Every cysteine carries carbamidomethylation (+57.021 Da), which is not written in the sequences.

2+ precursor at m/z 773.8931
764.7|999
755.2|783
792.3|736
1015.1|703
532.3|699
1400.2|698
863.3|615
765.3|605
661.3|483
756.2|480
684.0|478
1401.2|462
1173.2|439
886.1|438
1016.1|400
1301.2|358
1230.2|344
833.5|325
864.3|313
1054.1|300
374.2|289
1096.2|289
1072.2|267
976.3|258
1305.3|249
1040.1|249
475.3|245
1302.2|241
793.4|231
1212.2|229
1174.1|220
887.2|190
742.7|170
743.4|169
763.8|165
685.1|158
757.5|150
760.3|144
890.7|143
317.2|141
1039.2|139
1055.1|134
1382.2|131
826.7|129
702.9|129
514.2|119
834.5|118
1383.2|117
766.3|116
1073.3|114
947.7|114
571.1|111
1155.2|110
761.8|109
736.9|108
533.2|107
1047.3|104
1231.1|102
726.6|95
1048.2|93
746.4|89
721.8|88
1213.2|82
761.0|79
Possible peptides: {"AIADEALAMEGTGAVK": "near certain, 99%"}
Mods: none
Monoisotopic mass: 1545.7709 Da
Mass error: +0.5 ppm
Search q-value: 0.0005
Observed mass: 1545.772 Da
Order taken from the database: A1-E5
Peak identities: y6 at 532.3; y6 iso1 at 533.2; b6 at 571.1; y7 at 661.3; b7 at 684.0; b7 iso1 at 685.1; b8 at 755.2; b8 iso1 at 756.2; parent-18(2+) at 764.7; y8 at 792.3; y8 iso1 at 793.4; y9 at 863.3; y9 iso1 at 864.3; b9 at 886.1; b9 iso1 at 887.2; y10 at 976.3; b10 at 1015.1; b10 iso1 at 1016.1; y11 at 1047.3; b11 at 1072.2; b11 iso1 at 1073.3; b12-18 at 1155.2; b12 at 1173.2; b12 iso1 at 1174.1; b13-18 at 1212.2; b13-18 iso1 at 1213.2; b13 at 1230.2; b13 iso1 at 1231.1; b14 at 1301.2; b14 iso1 at 1302.2; b15 at 1400.2; b15 iso1 at 1401.2

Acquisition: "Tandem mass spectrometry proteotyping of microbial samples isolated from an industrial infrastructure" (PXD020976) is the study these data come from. The proteins underwent trypsin digestion. MS used: LTQ Orbitrap. Fragment tolerance: 0.5 m/z.